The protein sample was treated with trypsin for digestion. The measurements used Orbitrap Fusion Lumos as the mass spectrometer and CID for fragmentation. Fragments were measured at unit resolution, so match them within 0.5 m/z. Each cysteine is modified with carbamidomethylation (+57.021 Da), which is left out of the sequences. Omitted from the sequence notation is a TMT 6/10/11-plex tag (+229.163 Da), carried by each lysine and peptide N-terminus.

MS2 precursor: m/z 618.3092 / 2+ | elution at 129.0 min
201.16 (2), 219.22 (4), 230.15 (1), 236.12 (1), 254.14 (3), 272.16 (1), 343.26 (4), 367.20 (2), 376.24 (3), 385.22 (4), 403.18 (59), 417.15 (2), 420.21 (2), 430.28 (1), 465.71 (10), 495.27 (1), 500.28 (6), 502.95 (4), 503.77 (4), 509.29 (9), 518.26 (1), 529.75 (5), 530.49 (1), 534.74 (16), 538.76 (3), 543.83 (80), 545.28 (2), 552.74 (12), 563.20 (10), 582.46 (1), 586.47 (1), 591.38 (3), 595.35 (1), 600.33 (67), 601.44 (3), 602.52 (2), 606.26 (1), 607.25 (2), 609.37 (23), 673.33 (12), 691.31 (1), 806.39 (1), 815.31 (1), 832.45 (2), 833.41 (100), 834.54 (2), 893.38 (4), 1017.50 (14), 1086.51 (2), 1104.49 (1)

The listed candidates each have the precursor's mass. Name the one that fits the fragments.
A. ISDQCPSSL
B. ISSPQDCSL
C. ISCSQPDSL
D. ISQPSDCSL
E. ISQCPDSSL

A, that is, ISDQCPSSL. b and y ion matches: 13 for A, 7 for B, 7 for C, 7 for D and 9 for E.

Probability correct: 0.99
Peaks accounted for:
ion	m/z
y2	219.22
y4	403.18
y5	563.20
y8	893.38
b1	343.26
b4	673.33
b5	833.41
b7	1017.50
b8	1104.49
y4-18	385.22
precursor-18^2+	609.37
b5 isotope	834.54